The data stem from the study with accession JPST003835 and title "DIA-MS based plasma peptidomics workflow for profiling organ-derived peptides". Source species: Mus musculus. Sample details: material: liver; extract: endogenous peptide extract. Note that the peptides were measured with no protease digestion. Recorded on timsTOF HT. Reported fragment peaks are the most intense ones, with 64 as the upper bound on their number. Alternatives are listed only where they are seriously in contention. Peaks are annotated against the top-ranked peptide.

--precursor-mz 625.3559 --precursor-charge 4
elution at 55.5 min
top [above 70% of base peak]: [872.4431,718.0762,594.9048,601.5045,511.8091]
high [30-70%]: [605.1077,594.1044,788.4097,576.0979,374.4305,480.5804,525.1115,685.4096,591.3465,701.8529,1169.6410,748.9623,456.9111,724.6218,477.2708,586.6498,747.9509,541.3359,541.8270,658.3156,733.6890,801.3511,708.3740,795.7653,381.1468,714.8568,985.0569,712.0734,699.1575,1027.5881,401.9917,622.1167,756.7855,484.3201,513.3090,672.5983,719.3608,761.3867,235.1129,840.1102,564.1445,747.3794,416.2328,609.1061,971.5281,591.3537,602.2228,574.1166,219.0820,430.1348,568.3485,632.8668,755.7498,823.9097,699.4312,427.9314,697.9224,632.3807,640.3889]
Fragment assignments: 658.3156 -> y5, 872.4431 -> y7, 971.5281 -> y8, 1027.5881 -> y17(2+)
Suggested sequence: SFLPGFLRVPKWVVTLYNSKF
Confidence in the match: 60%
Close rivals: none in contention
Precursor neutral mass: 2497.394 Da